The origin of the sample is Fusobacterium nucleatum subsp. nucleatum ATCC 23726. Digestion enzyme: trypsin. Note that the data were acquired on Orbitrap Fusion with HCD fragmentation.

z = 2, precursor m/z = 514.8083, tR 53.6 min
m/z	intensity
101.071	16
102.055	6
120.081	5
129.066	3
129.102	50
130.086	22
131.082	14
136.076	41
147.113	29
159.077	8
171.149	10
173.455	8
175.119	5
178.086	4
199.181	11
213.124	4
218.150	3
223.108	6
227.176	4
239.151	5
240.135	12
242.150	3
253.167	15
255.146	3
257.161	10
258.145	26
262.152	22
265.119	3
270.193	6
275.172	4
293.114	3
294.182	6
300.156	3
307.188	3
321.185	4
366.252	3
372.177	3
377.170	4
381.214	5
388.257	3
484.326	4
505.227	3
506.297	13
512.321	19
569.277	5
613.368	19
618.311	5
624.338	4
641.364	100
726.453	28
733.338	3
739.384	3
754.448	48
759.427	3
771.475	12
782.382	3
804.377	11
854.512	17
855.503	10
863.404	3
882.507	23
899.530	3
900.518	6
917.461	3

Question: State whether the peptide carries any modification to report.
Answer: No.

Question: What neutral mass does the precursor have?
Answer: The calculation (m/z − 1.00728) × 2 returns 1027.602 Da.

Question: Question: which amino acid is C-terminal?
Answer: It is lysine (K).

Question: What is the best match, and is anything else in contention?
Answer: LRIEELQK
Certainty: confident

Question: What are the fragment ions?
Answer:
imm Q 101.071
imm E 102.055
y(1)-H2O 129.102
y(1)-NH3 130.086
y(1) 147.113
internal LQ 242.150
b(2)-NH3 253.167
y(2)-H2O 257.161
y(2)-NH3 258.145
b(2) 270.193
y(2) 275.172
b(5)²⁺ 321.185
b(3)-NH3 366.252
internal IEE 372.177
y(3) 388.257
a(4) 484.326
prec-NH3²⁺ 506.297
b(4) 512.321
a(5) 613.368
b(5)-NH3 624.338
b(5) 641.364
a(6) 726.453
b(6) 754.448
y(6) 759.427
a(7) 854.512
b(7) 882.507
Probably mixed in: ILADIQDDK, 2+, precursor 515.77. Ions: b(2) 227.176, y(3) 377.170, y(4) 505.227, y(5) 618.311, y(6) 733.338, y(7) 804.377, y(8) 917.461